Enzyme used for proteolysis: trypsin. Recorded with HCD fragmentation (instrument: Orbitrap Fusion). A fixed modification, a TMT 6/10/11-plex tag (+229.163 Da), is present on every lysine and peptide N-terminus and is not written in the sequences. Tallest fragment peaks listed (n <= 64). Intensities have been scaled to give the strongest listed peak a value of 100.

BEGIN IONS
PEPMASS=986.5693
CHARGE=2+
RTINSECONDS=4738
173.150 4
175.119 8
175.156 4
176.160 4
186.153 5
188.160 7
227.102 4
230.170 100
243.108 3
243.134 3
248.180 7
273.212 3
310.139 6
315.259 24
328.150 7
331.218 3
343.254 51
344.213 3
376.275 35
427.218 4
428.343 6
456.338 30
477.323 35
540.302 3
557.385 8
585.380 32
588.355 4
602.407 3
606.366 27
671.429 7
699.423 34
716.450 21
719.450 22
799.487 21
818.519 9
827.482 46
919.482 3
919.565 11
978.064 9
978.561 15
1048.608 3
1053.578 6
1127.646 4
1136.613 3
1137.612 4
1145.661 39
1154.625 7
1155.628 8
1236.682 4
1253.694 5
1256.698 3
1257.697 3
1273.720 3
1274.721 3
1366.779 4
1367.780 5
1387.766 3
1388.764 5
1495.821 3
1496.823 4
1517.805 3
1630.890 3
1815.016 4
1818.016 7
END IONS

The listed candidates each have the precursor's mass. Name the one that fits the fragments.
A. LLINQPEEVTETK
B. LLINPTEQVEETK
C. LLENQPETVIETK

The peptide is LLENQPETVIETK (C). The b and y ion matches total 7 for A, 7 for B and 20 for C.

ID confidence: 99%
Annotation: {"int PE": 227.10, "intact tag": 230.17, "int NQ": 243.11, "int LE": 243.13, "int PET-H2O": 310.14, "a1": 315.26, "int PET": 328.15, "b1": 343.25, "y1": 376.28, "int PETV": 427.22, "a2": 428.34, "b2": 456.34, "y2": 477.32, "int PETVI": 540.30, "a3": 557.39, "b3": 585.38, "y3-H2O": 588.36, "y3": 606.37, "a4": 671.43, "b4": 699.42, "y4": 719.45, "a5": 799.49, "y5": 818.52, "b5": 827.48, "y6": 919.57, "p-NH3²⁺": 978.06, "p-NH3²⁺ iso1": 978.56, "y7": 1048.61, "b7": 1053.58, "y8-H2O": 1127.65, "b8-H2O": 1136.61, "y8": 1145.66, "b8": 1154.63, "b8 iso1": 1155.63, "b9": 1253.69, "y9-NH3": 1256.70, "y9-NH3 iso1": 1257.70, "y9": 1273.72, "y9 iso1": 1274.72, "b10": 1366.78, "b10 iso1": 1367.78, "y10": 1387.77, "y10 iso1": 1388.76, "b11": 1495.82, "b11 iso1": 1496.82}